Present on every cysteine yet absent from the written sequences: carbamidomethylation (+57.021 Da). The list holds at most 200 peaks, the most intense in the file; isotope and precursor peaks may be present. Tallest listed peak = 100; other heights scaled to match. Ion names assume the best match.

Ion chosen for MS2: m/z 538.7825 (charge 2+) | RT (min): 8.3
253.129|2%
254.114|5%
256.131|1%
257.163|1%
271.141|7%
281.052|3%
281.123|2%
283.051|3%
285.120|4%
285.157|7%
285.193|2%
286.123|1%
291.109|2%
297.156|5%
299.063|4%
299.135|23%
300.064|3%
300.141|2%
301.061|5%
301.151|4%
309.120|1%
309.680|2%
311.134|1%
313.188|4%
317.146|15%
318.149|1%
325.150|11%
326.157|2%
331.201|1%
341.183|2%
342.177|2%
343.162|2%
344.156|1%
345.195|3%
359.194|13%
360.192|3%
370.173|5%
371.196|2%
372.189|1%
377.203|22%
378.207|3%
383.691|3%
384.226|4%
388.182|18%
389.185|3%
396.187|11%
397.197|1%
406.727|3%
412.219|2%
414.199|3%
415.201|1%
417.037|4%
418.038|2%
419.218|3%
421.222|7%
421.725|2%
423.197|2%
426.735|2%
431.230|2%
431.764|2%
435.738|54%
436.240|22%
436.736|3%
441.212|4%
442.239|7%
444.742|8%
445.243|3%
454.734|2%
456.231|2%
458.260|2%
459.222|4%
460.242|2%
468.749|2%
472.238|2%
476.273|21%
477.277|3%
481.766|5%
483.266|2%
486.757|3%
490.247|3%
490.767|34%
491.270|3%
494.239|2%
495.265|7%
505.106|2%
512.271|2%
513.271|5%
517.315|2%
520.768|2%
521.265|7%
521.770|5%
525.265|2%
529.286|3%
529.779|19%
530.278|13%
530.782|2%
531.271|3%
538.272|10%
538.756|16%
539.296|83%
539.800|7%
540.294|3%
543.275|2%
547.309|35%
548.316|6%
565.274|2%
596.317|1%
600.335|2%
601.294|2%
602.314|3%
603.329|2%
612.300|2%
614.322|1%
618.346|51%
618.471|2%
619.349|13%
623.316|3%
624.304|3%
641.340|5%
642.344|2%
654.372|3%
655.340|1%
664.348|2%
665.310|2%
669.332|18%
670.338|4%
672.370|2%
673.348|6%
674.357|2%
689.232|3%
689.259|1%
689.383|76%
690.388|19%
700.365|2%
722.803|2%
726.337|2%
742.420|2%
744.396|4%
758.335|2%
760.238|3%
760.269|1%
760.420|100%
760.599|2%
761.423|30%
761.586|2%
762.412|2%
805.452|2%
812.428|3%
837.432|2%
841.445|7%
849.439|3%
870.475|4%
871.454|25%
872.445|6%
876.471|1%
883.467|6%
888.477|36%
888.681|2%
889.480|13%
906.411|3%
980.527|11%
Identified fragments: y3 +ETK at 377.20, y4 +V at 476.27, y5 +A at 547.31, y6 +A at 618.35, y6(2+) at 309.68, y7 +A at 689.38, y7(2+) at 345.20, y8 +A at 760.42, y9 +Q at 888.48, y9(2+) at 444.74, y10(2+) +T at 495.27, b3 +STQ at 317.15, b4 +A at 388.18, b5 +A at 459.22, b7 +AA at 601.29, b8 +V at 700.37, y3-H2O at 359.19, y4-H2O at 458.26, y6-H2O at 600.34, y9-H2O at 870.48, y9-NH3 at 871.45, y9-H2O(2+) at 435.74, y10-NH3(2+) at 486.76, b3-H2O at 299.14, b4-H2O at 370.17, b5-H2O at 441.21, a8 at 672.37, precursor-H2O(2+) at 529.78, int. QAA at 271.14, int. AAAA at 285.16, int. TQA at 301.15, int. AAAV at 313.19, int. QAAA at 342.18, int. AAVE at 371.20, int. TQAA at 372.19, b3-H2O 13C at 300.14, b3 13C at 318.15, y3 13C at 378.21, b4 13C at 389.19, y9-H2O(2+) 13C at 436.24, y9(2+) 13C at 445.24, y4 13C at 477.28, precursor-H2O(2+) 13C at 530.28, precursor-H2O(2+) 13C2 at 530.78, y5 13C at 548.32, y6 13C at 619.35, y7 13C at 690.39, y8 13C at 761.42, y9 13C at 889.48
Potential peptides:
1. STQAAAAVETK	near certain
Monoisotopic mass: 1075.5510 Da
Intensity explained: 60%
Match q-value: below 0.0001
Order not fixed by the main ion series: E9-K11

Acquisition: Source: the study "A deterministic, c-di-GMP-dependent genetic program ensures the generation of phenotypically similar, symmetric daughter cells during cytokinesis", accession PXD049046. Sample: Myxococcus xanthus. For digestion, trypsin was used. The spectra come from Orbitrap Exploris 480, and fragmentation was by HCD.